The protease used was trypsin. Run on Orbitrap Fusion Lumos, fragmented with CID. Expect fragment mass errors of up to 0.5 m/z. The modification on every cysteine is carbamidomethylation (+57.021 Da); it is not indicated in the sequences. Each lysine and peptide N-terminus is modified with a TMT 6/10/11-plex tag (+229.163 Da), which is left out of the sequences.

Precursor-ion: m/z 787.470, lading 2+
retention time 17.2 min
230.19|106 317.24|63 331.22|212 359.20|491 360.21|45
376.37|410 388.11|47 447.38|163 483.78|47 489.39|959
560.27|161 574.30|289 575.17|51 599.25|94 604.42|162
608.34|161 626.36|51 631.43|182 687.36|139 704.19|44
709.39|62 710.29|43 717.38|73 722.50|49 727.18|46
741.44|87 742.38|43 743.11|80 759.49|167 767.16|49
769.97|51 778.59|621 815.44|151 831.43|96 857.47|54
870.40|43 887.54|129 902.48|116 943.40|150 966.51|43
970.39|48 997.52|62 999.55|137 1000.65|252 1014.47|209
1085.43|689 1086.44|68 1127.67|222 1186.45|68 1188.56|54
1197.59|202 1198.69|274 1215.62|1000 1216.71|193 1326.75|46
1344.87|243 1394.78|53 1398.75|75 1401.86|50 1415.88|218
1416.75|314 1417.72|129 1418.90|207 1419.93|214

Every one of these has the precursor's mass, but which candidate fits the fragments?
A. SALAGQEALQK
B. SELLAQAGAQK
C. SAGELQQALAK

C.

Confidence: 99%
Ion assignments:
317.24,b1+
359.20,y1-NH3+
376.37,y1+
388.11,b2+
447.38,y2+
560.27,y3+
574.30,b4+
575.17,b4+ isotope
631.43,y4+
687.36,b5+
741.44,y5-H2O+
759.49,y5+
778.59,parent-H2O++
815.44,b6+
887.54,y6+
943.40,b7+
997.52,b8-NH3+
1000.65,y7+
1014.47,b8+
1127.67,b9+
1198.69,b10+